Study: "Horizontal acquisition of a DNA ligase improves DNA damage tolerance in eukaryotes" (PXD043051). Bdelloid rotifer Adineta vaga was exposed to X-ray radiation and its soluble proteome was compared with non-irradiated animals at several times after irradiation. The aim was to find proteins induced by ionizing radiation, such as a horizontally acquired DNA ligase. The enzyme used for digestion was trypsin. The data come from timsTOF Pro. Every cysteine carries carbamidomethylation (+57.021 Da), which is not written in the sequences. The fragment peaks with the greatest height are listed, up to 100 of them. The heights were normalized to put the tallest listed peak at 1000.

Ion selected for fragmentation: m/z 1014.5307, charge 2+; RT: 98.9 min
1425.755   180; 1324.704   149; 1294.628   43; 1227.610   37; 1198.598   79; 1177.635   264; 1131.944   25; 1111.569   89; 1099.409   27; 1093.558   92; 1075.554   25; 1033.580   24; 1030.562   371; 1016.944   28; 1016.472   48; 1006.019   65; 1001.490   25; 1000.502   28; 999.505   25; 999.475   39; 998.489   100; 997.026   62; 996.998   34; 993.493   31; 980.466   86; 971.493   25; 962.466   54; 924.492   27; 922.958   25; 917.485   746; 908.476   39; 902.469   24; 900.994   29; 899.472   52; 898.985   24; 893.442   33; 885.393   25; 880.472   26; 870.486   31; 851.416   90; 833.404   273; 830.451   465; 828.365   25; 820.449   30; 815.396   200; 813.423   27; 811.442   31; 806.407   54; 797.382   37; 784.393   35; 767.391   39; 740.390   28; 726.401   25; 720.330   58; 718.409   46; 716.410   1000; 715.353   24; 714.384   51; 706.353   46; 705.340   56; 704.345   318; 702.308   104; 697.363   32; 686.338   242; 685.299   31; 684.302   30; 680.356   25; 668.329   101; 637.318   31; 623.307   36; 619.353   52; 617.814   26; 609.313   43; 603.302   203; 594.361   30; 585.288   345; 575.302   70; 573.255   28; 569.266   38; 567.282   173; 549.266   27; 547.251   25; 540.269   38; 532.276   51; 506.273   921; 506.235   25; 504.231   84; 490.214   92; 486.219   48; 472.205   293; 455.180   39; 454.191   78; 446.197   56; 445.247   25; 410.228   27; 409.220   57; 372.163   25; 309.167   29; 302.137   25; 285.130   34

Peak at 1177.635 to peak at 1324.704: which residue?
The residue mass of phenylalanine (F) is 147.068, which matches the gap of 147.069.

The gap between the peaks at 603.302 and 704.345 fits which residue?
A gap of 101.043 fits threonine (T), residue mass 101.048.

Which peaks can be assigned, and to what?
y3 (409.220), y4 (506.273), y5 (619.353), y6 (716.410), y7 (830.451), y8 (917.485), y9 (1030.562), y10 (1177.635), y11 (1324.704), y12 (1425.755), y14++ (820.449), b3 (302.137), b5 (490.214), b6 (603.302), b7 (704.345), b8 (851.416), b9 (998.489), b10 (1111.569), b11 (1198.598), y7-NH3 (813.423), y8-H2O (899.472), y14-H2O++ (811.442), b5-H2O (472.205), b6-H2O (585.288), b7-H2O (686.338), b8-H2O (833.404), b9-H2O (980.466), b10-H2O (1093.558), b12-H2O (1294.628), a6 (575.302), precursor-NH3++ (1006.019), int(LPSF) (445.247)

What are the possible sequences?
1. DVSSTITFFLSNPLPSFR (prob. 99%)